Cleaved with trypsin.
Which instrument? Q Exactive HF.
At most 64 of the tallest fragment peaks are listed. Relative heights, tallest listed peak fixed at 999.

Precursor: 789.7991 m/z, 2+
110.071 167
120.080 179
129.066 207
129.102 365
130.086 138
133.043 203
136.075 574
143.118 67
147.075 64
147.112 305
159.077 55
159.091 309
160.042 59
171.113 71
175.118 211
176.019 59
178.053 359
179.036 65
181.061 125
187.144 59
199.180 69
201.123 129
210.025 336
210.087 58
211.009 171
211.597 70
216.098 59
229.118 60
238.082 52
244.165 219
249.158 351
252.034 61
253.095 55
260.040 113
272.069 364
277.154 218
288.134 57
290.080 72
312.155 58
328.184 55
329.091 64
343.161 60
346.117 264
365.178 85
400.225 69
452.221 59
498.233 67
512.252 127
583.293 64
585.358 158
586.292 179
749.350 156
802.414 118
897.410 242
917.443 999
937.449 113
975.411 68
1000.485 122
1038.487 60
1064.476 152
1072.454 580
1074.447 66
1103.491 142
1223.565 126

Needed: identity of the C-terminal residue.
K (lysine).

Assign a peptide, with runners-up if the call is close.
- EC[Carbamidomethyl]GC[Carbamidomethyl]PTC[Carbamidomethyl]MAFSMK, probability 99%

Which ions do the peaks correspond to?
* 1072.454 = y9
* 129.102 = y1-H2O
* 272.069 = b2-H2O
* 147.112 = y1
* 133.043 = imm C(cam)
* 120.080 = imm F
* 130.086 = y1-NH3
* 512.252 = y4
* 365.178 = y3
* 290.080 = b2
* 975.411 = y8
* 583.293 = y5
* 329.091 = b3-H2O

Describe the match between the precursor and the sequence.
The error is +2.0 ppm, given a calculated m/z of 789.7975.

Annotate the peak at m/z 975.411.
m/z 975.411, ion y8, the last 8 residues (TCMAFSMK), charge 1+.